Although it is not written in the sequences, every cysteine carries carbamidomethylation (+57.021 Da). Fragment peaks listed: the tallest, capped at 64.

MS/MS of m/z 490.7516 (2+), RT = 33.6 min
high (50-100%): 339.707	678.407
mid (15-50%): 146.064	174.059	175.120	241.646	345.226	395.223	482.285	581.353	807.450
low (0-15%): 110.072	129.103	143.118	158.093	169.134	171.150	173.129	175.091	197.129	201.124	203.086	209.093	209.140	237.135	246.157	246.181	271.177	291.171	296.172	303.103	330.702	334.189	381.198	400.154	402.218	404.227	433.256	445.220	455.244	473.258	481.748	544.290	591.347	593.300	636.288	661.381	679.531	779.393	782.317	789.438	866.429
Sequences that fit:
1. [+42.0106]-MEPVHVAR: 0.90
Modifications: acetylation on the N-terminus; Formula: C42H69N13O12S; Calculated mass: 979.4909 Da; Precursor error: -2.3 ppm; Explained intensity: 84%; Protein's organism: Homo sapiens
Ion assignments: 678.407 [y6], 339.707 [y6(2+)], 395.223 [y7-H2O(2+)], 482.285 [y4], 175.120 [y1], 174.059 [b1], 241.646 [y4(2+)], 146.064 [a1], 807.450 [y7], 345.226 [y3], 581.353 [y5], 169.134 [internal-PV-CO], 246.157 [y2], 303.103 [b2], 789.438 [y7-H2O], 110.072 [imm. H], 197.129 [internal-PV], 334.189 [internal-PVH], 237.135 [internal-VH], 481.748 [precursor-H2O(2+)], 661.381 [y6-NH3], 158.093 [y1-NH3], 400.154 [b3], 404.227 [y7(2+)], 433.256 [internal-PVHV], 636.288 [b5], 209.140 [internal-VH-CO]

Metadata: The sample originates from Homo sapiens. Fragmentation was carried out by HCD.